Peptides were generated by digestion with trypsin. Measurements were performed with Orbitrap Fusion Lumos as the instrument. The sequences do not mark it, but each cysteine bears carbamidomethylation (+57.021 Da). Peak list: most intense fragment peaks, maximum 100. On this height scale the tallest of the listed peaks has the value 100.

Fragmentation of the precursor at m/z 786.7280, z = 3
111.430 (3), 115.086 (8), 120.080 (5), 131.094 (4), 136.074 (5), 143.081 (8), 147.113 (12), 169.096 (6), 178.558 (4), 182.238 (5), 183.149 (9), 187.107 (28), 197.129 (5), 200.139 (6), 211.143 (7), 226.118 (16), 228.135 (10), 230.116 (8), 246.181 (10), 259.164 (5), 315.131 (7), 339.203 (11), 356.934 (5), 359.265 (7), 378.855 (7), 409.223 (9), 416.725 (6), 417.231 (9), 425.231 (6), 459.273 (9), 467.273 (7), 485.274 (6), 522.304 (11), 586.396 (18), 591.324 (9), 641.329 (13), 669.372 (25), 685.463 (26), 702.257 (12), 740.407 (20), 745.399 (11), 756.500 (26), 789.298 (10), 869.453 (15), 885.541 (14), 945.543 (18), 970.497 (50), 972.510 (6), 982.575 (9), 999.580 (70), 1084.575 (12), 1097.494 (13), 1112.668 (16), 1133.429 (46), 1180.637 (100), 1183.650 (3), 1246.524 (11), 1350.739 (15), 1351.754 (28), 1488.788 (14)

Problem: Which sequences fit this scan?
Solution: AAADDEESSQELINEAVNLLVK
How sure: secure

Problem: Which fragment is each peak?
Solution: {"y9": 999.580, "b11": 1133.429, "y6": 685.463, "y7": 756.500, "y5": 586.396, "y10": 1112.668, "y8": 885.541, "y1": 147.113, "b7": 702.257, "b12": 1246.524, "y2": 246.181, "b8": 789.298, "a2": 115.086, "b2": 143.081, "y3": 359.265, "NEA internal": 315.131}

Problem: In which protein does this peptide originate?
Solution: Persulfide-sensing transcriptional repressor CstR (Q9S0M7), residues 65 to 86.

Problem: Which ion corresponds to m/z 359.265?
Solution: m/z 359.265 is labelled y3, which refers to the last 3 residues (LVK), charge 1+.

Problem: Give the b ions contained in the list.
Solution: b2, b7, b8, b11 and b12.